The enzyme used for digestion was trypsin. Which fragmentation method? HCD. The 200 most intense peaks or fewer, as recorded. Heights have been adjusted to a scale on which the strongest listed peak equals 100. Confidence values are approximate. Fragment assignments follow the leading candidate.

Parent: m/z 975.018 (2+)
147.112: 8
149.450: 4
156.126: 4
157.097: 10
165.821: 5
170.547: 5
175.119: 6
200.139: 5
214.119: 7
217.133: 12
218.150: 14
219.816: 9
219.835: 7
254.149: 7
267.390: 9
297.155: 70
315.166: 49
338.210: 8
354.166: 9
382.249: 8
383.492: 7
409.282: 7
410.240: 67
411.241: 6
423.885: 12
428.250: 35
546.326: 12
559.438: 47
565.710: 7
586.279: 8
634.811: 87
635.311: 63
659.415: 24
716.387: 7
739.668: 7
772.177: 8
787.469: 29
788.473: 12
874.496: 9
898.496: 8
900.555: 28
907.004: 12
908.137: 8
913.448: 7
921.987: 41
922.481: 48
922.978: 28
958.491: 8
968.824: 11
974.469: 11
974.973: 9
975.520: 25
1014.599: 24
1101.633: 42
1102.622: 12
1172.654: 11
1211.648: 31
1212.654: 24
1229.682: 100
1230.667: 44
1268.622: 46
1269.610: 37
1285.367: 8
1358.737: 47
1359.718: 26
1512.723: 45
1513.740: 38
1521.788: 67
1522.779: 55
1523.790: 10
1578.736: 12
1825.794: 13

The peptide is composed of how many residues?
Residues: 18.

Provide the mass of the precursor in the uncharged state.
The m/z less the proton mass (1.00728), all multiplied by 2, is 1948.021 Da.

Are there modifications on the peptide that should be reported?
Yes, as follows: carbamylation on the N-terminus.

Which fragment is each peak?
147.11,y1 +K
218.15,y2 +A
546.33,y5 +NTI
659.42,y6 +L
787.47,y7 +Q
900.56,y8 +I
1014.60,y9 +N
1101.63,y10 +S
1172.65,y11 +A
1229.68,y12 +G
1358.74,y13 +E
1521.79,y14 +Y
157.10,b1 +(carb)-I
214.12,b2 +G
315.17,b3 +T
428.25,b4 +I
200.14,y2-H2O
297.16,b3-H2O
410.24,b4-H2O
411.24,b4-H2O 13C
788.47,y7 13C
1522.78,y14 13C
1523.79,y14 13C2

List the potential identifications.
  (carb)-IGTIYEGASNIQLNTIAK (prob. 99%)